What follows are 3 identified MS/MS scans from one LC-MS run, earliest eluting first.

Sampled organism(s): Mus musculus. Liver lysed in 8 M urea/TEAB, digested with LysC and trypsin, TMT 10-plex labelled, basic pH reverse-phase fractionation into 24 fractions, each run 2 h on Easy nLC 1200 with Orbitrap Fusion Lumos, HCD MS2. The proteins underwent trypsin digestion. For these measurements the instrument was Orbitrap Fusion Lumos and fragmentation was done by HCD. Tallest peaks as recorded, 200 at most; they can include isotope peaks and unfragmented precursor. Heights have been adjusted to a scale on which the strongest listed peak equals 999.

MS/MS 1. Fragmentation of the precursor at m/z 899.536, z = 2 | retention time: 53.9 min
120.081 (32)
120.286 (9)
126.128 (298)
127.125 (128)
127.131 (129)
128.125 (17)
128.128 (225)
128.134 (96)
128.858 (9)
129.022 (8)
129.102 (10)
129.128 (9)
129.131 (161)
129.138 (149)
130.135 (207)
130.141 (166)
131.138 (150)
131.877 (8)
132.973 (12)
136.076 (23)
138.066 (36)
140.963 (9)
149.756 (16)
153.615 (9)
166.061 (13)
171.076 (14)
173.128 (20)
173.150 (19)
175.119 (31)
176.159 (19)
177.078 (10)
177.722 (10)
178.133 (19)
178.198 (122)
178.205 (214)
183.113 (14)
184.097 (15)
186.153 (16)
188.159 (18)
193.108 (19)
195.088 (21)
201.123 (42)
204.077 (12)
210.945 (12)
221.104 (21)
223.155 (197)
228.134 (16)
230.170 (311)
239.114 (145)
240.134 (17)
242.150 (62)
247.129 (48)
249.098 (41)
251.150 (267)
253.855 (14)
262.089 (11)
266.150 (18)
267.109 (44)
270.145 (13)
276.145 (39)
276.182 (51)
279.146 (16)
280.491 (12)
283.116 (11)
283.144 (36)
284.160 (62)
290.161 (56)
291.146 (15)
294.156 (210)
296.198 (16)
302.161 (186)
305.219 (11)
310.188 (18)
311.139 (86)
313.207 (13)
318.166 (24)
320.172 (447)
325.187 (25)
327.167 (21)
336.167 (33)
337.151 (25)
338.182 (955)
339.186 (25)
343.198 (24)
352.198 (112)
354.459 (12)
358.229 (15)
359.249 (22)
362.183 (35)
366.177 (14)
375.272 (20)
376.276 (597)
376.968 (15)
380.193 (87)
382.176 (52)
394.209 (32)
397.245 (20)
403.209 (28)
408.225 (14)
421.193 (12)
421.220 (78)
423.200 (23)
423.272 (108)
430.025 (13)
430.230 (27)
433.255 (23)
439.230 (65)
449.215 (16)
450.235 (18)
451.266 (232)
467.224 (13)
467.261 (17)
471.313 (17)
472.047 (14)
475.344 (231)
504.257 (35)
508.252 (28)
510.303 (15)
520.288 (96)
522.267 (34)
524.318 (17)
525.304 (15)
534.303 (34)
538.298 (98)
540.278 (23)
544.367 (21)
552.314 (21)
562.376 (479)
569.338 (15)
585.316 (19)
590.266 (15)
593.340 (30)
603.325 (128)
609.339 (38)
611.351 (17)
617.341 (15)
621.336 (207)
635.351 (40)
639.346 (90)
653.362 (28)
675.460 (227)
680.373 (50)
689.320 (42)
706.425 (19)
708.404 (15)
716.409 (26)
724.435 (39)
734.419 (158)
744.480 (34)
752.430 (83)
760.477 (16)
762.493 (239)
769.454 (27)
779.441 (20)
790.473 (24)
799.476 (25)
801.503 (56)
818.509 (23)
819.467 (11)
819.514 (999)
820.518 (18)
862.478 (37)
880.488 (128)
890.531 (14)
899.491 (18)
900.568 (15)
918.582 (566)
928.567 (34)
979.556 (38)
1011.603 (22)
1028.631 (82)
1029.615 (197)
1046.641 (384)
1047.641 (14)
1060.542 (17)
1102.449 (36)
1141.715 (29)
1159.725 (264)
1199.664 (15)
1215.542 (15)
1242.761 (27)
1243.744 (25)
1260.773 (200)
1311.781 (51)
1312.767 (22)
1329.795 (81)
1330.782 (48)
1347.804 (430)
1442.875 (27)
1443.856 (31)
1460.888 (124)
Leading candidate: VTHLSTLQVGSLSVK[TMT6plex]
Confidence: almost certain
Cleavages seen: 13 of 14
Protein match: Hydroxyacylglutathione hydrolase, mitochondrial (Hagh, Q99KB8)
Location: 138-152
Fragment ions: 126.128 (reporter ion) | 127.125 (reporter ion) | 127.131 (reporter ion) | 128.125 (reporter ion) | 128.128 (reporter ion) | 128.134 (reporter ion) | 129.128 (reporter ion) | 129.131 (reporter ion) | 129.138 (reporter ion) | 130.135 (reporter ion) | 130.141 (reporter ion) | 131.138 (reporter ion) | 173.128 (a2) | 183.113 (b2-H2O) | 201.123 (b2) | 221.104 (internal TH-H2O) | 223.155 (internal HL-CO) | 228.134 (internal QV) | 230.170 (intact tag) | 239.114 (internal TH) | 242.150 (internal LQ) | 251.150 (internal HL) | 310.188 (a3) | 320.172 (b3-H2O) | 325.187 (internal TLQ-H2O) | 338.182 (b3) | 339.186 (b3 isotope) | 343.198 (internal TLQ) | 352.198 (internal THL) | 359.249 (y1-NH3) | 376.276 (y1) | 423.272 (a4) | 430.230 (internal STLQ) | 433.255 (b4-H2O) | 439.230 (internal THLS) | 451.266 (b4) | 475.344 (y2) | 510.303 (a5) | 520.288 (b5-H2O) | 538.298 (b5) | 544.367 (y3-H2O) | 562.376 (y3) | 611.351 (a6) | 621.336 (b6-H2O) | 639.346 (b6) | 653.362 (b13-H2O²⁺) | 675.460 (y4) | 724.435 (a7) | 734.419 (b7-H2O) | 744.480 (y5-H2O) | 752.430 (b7) | 762.493 (y5) | 790.473 (y13-H2O²⁺) | 799.476 (y13²⁺) | 801.503 (y6-H2O) | 819.514 (y6) | 820.518 (y6 isotope) | 862.478 (b8-H2O) | 880.488 (b8) | 890.531 (precursor-H2O²⁺) | 918.582 (y7) | 979.556 (b9) | 1028.631 (y8-H2O) | 1029.615 (y8-NH3) | 1046.641 (y8) | 1047.641 (y8 isotope) | 1141.715 (y9-H2O) | 1159.725 (y9) | 1242.761 (y10-H2O) | 1243.744 (y10-NH3) | 1260.773 (y10) | 1329.795 (y11-H2O) | 1330.782 (y11-NH3) | 1347.804 (y11) | 1442.875 (y12-H2O) | 1443.856 (y12-NH3) | 1460.888 (y12)

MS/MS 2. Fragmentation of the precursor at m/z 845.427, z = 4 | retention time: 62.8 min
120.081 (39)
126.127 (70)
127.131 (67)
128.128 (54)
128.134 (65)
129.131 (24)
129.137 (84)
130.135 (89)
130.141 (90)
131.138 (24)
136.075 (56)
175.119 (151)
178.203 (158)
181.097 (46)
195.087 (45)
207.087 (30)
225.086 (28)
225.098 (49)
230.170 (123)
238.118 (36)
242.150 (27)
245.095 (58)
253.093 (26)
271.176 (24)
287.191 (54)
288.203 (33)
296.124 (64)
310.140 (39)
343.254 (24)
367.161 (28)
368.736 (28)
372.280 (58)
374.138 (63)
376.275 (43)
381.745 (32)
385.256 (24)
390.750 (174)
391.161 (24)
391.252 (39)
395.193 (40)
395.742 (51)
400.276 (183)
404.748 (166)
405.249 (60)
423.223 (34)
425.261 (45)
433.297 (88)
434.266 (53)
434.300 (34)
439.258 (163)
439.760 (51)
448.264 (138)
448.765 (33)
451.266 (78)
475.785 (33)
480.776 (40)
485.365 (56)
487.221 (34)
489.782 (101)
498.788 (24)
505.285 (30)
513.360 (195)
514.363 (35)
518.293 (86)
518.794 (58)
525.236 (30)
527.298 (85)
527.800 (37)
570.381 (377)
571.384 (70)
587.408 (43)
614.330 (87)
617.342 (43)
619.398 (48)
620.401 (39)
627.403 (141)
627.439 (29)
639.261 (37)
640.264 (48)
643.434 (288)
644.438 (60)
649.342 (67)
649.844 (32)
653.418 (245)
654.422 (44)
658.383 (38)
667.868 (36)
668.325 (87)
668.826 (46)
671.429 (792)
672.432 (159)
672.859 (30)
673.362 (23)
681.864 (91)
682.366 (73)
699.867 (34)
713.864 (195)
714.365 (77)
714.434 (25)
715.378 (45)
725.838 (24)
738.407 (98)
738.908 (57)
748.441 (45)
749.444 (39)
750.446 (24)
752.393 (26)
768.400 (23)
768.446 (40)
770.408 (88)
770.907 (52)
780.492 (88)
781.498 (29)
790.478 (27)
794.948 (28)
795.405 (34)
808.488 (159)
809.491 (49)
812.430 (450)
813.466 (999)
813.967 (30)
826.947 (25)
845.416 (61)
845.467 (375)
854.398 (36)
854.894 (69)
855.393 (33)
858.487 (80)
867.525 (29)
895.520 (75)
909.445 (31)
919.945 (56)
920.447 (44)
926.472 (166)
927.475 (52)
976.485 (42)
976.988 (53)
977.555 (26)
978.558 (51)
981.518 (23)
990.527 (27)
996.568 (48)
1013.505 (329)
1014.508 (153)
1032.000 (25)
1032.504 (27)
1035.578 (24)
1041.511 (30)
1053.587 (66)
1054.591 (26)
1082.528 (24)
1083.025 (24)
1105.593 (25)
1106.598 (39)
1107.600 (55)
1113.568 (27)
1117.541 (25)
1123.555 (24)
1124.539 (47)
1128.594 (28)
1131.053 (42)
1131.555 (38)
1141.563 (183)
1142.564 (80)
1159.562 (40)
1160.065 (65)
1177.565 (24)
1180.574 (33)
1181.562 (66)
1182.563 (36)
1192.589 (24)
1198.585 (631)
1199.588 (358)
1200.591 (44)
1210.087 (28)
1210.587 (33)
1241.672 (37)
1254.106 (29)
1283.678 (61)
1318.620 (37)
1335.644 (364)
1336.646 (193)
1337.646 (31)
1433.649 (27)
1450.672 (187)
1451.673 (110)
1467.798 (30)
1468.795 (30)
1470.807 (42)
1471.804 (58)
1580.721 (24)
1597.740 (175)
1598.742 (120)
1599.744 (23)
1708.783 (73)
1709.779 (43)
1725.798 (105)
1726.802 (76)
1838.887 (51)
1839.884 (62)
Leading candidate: [TMT6plex]-GLLGTHSTGPM[Oxidation]ELLQFDHGQSNPTYYIR isolated at M+1
Confidence: highly likely
Cleavages seen: 26 of 27
Protein match: Acyl-CoA dehydrogenase family member 10 (Acad10, Q8K370)
Location: 276-303
Fragment ions: 120.081 (Imm-F) | 126.127 (reporter ion) | 127.131 (reporter ion) | 128.128 (reporter ion) | 128.134 (reporter ion) | 129.131 (reporter ion) | 129.137 (reporter ion) | 130.135 (reporter ion) | 130.141 (reporter ion) | 131.138 (reporter ion) | 136.075 (Imm-Y) | 175.119 (y1) | 195.087 (internal HG) | 207.087 (internal HS-H2O) | 225.098 (internal HS) | 230.170 (intact tag) | 242.150 (internal LQ) | 245.095 (internal PM[Oxidation]) | 253.093 (internal DH) | 271.176 (y2-NH3) | 287.191 (b1) | 288.203 (y2) | 372.280 (a2) | 374.138 (internal PM[Oxidation]E) | 391.161 (internal QFD) | 395.742 (b6-H2O²⁺) | 400.276 (b2) | 404.748 (b6²⁺) | 405.249 (b6²⁺ isotope) | 439.258 (b7-H2O²⁺) | 439.760 (b7-H2O²⁺ isotope) | 448.264 (b7²⁺) | 448.765 (b7²⁺ isotope) | 451.266 (y3) | 485.365 (a3) | 487.221 (internal PM[Oxidation]EL) | 489.782 (b8-H2O²⁺) | 498.788 (b8²⁺) | 513.360 (b3) | 514.363 (b3 isotope) | 518.293 (b9-H2O²⁺) | 518.794 (b9-H2O²⁺ isotope) | 525.236 (internal PTYY) | 527.298 (b9²⁺) | 527.800 (b9²⁺ isotope) | 570.381 (b4) | 571.384 (b4 isotope) | 614.330 (y4) | 643.434 (a5) | 644.438 (a5 isotope) | 649.342 (b11²⁺) | 649.844 (b11²⁺ isotope) | 653.418 (b5-H2O) | 654.422 (b5-H2O isotope) | 668.325 (y11²⁺) | 668.826 (y11²⁺ isotope) | 671.429 (b5) | 672.432 (b5 isotope) | 713.864 (b12²⁺) | 714.365 (b12²⁺ isotope) | 715.378 (y5) | 725.838 (y12²⁺) | 770.408 (b13²⁺) | 770.907 (b13²⁺ isotope) | 780.492 (a6) | 781.498 (a6 isotope) | 790.478 (b6-H2O) | 795.405 (y6-NH3) | 808.488 (b6) | 809.491 (b6 isotope) | 812.430 (y6) | 826.947 (b14²⁺) | 854.398 (y14-H2O²⁺) | 854.894 (y14-NH3²⁺) | 855.393 (y14-NH3²⁺ isotope) | 867.525 (a7) | 895.520 (b7) | 909.445 (y7-NH3) | 919.945 (y15²⁺) | 920.447 (y15²⁺ isotope) | 926.472 (y7) | 927.475 (y7 isotope) | 976.485 (y16²⁺) | 976.988 (y16²⁺ isotope) | 978.558 (b8-H2O) | 996.568 (b8) | 1013.505 (y8) | 1014.508 (y8 isotope) | 1032.000 (y17-H2O²⁺) | 1032.504 (y17-H2O²⁺ isotope) | 1035.578 (b9-H2O) | 1053.587 (b9) | 1054.591 (b9 isotope) | 1123.555 (y9-H2O) | 1124.539 (y9-NH3) | 1141.563 (y9) | 1142.564 (y9 isotope) | 1180.574 (y10-H2O) | 1181.562 (y10-NH3) | 1182.563 (y10-NH3 isotope) | 1198.585 (y10) | 1199.588 (y10 isotope) | 1200.591 (y10 2nd isotope) | 1318.620 (y11-NH3) | 1335.644 (y11) | 1336.646 (y11 isotope) | 1337.646 (y11 2nd isotope) | 1433.649 (y12-NH3) | 1450.672 (y12) | 1451.673 (y12 isotope) | 1580.721 (y13-NH3) | 1597.740 (y13) | 1598.742 (y13 isotope) | 1599.744 (y13 2nd isotope) | 1708.783 (y14-NH3) | 1709.779 (y14-NH3 isotope) | 1725.798 (y14) | 1726.802 (y14 isotope) | 1838.887 (y15) | 1839.884 (y15 isotope)

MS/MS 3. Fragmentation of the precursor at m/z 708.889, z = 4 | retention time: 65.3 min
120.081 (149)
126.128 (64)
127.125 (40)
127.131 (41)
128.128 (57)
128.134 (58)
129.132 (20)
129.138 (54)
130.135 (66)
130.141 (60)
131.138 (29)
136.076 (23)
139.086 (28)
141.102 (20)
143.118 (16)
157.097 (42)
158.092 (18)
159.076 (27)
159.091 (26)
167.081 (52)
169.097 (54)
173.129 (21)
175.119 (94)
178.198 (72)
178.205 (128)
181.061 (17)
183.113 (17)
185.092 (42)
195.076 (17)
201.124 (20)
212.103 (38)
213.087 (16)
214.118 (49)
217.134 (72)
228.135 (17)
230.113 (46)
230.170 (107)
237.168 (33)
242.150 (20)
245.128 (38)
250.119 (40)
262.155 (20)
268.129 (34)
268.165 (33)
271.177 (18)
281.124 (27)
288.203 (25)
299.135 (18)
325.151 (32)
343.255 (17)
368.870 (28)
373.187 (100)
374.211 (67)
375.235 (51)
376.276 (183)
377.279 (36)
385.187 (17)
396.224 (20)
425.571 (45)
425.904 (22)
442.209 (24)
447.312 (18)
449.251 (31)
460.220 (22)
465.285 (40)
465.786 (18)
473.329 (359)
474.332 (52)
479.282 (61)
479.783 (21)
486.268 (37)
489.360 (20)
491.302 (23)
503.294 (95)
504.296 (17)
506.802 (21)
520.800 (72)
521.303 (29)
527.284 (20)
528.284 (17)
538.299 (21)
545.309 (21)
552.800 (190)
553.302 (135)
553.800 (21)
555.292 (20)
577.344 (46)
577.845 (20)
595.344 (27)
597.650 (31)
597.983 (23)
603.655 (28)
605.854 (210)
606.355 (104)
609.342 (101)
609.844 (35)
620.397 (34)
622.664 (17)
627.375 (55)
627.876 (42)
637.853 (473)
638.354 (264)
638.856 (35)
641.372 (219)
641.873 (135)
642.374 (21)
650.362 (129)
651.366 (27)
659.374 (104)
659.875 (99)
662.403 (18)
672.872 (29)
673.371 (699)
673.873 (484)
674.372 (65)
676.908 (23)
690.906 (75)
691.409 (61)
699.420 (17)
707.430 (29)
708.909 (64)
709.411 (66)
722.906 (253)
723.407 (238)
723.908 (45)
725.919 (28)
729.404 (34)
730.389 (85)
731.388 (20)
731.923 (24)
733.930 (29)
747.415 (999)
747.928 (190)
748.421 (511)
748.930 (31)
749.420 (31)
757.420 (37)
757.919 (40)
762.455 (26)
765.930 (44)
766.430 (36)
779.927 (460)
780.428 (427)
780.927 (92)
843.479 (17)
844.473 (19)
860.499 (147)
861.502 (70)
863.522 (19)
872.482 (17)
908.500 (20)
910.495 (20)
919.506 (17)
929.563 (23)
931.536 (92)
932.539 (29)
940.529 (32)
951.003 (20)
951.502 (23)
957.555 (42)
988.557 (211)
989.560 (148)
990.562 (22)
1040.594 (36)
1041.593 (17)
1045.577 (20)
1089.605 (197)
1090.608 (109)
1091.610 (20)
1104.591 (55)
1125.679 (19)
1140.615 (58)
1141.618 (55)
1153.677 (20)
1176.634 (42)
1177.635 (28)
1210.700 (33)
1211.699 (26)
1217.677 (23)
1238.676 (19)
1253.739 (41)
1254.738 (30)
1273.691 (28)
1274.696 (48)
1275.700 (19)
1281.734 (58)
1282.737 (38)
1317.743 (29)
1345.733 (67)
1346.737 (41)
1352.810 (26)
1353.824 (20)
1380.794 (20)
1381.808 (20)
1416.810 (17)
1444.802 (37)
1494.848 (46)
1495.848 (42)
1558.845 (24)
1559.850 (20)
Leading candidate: [TMT6plex]-IREESLM[Oxidation]LGAVNPSTGALPFQSLR isolated at M+1
Confidence: almost certain
Cleavages seen: 20 of 23
Protein match: Guanidino acid hydrolase, mitochondrial (Agmat, A2AS89)
Location: 103-126
Fragment ions: 120.081 (Imm-F) | 126.128 (reporter ion) | 127.125 (reporter ion) | 127.131 (reporter ion) | 128.128 (reporter ion) | 128.134 (reporter ion) | 129.132 (reporter ion) | 129.138 (reporter ion) | 130.135 (reporter ion) | 130.141 (reporter ion) | 131.138 (reporter ion) | 157.097 (internal PS-CO) | 158.092 (y1-NH3) | 159.076 (internal TG) | 167.081 (internal PS-H2O) | 173.129 (internal SL-CO) | 175.119 (y1) | 183.113 (internal SL-H2O) | 185.092 (internal PS) | 201.124 (internal SL) | 212.103 (internal NP) | 214.118 (internal VN) | 217.134 (internal PF-CO) | 228.135 (internal GAV) | 230.113 (internal TGA) | 230.170 (intact tag) | 242.150 (internal LGA) | 245.128 (internal PF) | 271.177 (y2-NH3) | 281.124 (internal NPS-H2O) | 288.203 (y2) | 299.135 (internal NPS) | 343.255 (b1) | 373.187 (internal PFQ) | 374.211 (y6²⁺) | 375.235 (y3) | 460.220 (internal PFQS) | 479.282 (b6²⁺) | 479.783 (b6²⁺ isotope) | 486.268 (y4-NH3) | 503.294 (y4) | 504.296 (y4 isotope) | 527.284 (internal PSTGAL) | 528.284 (internal PSTGAL isotope) | 545.309 (y10²⁺) | 552.800 (b7²⁺) | 553.302 (b7²⁺ isotope) | 553.800 (b7²⁺ 2nd isotope) | 609.342 (b8²⁺) | 609.844 (b8²⁺ isotope) | 637.853 (b9²⁺) | 638.354 (b9²⁺ isotope) | 638.856 (b9²⁺ 2nd isotope) | 650.362 (y5) | 651.366 (y5 isotope) | 673.371 (b10²⁺) | 673.873 (b10²⁺ isotope) | 674.372 (b10²⁺ 2nd isotope) | 722.906 (b11²⁺) | 723.407 (b11²⁺ isotope) | 723.908 (b11²⁺ 2nd isotope) | 729.404 (y6-H2O) | 730.389 (y6-NH3) | 731.388 (y6-NH3 isotope) | 747.415 (y6) | 748.421 (y6 isotope) | 749.420 (y6 2nd isotope) | 779.927 (b12²⁺) | 780.428 (b12²⁺ isotope) | 780.927 (b12²⁺ 2nd isotope) | 843.479 (y7-NH3) | 844.473 (b5) | 860.499 (y7) | 861.502 (y7 isotope) | 929.563 (a6) | 931.536 (y8) | 932.539 (y8 isotope) | 940.529 (b6-NH3) | 951.003 (b16²⁺) | 951.502 (b16²⁺ isotope) | 957.555 (b6) | 988.557 (y9) | 989.560 (y9 isotope) | 990.562 (y9 2nd isotope) | 1040.594 (b7-CH4SO) | 1041.593 (b7-CH4SO isotope) | 1089.605 (y10) | 1090.608 (y10 isotope) | 1091.610 (y10 2nd isotope) | 1104.591 (b7) | 1153.677 (b8-CH4SO) | 1176.634 (y11) | 1177.635 (y11 isotope) | 1210.700 (b9-CH4SO) | 1211.699 (b9-CH4SO isotope) | 1217.677 (b8) | 1273.691 (y12) | 1274.696 (b9) | 1275.700 (b9 isotope) | 1281.734 (b10-CH4SO) | 1282.737 (b10-CH4SO isotope) | 1317.743 (a10) | 1345.733 (b10) | 1346.737 (b10 isotope) | 1416.810 (a11) | 1444.802 (b11) | 1494.848 (b12-CH4SO) | 1495.848 (b12-CH4SO isotope) | 1558.845 (b12) | 1559.850 (b12 isotope)